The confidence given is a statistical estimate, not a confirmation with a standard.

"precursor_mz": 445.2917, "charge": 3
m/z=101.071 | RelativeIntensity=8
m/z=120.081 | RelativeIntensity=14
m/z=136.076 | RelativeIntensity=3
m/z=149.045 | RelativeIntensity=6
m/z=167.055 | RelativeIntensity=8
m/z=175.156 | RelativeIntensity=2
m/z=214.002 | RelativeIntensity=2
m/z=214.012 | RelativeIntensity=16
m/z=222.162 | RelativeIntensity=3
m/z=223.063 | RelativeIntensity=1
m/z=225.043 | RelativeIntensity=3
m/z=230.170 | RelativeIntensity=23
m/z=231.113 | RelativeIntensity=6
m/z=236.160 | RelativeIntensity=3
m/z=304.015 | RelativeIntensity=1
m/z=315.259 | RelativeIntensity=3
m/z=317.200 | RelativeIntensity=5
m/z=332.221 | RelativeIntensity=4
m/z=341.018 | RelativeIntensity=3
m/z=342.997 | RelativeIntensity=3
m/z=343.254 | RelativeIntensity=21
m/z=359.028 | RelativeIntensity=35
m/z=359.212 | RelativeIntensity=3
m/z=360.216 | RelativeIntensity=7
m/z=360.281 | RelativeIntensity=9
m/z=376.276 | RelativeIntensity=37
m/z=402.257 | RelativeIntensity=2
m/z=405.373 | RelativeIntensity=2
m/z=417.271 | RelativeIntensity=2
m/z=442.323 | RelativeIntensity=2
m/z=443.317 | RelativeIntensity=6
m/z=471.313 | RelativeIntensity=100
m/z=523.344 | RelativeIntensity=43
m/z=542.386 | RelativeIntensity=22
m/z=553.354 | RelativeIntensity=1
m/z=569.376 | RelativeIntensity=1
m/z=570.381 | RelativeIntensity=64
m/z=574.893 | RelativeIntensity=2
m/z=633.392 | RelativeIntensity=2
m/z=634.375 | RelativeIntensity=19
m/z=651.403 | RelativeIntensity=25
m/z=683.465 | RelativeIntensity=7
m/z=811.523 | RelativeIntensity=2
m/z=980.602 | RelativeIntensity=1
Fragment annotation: y1 (376.28); y2 (523.34); y3 (651.40); b1 (343.25); b2 (471.31); b3 (570.38); b4 (683.47); b5 (811.52); y3-H2O (633.39); y3-NH3 (634.38); b3-NH3 (553.35); a1 (315.26); a2 (443.32); a3 (542.39); imm(Q) (101.07); imm(F) (120.08); cleaved tag (230.17)
Proposed peptide: [+229.1629]-LQVIQFK[+229.1629] [secure, 99%]
Molecular formula: C58[13C]8H110N12[15N]2O14; Bond coverage: 6 of 6; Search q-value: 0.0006; Protein: Short-chain specific acyl-CoA dehydrogenase, mitochondrial (ACADS, P16219); Taxon: Homo sapiens; Order not shown by the fragments: none

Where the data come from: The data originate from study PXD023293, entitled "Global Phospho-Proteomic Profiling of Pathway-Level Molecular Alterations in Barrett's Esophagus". Species of origin: Homo sapiens. Recorded for this sample: material: esophageal biopsy; multiplexed: Barrett's esophagus, paired adjacent normal and non-Barrett's control biopsies. The proteins were cleaved with trypsin. Data acquired on Q Exactive HF-X. Fragments with a clear isotope pattern were recalculated as singly charged ions.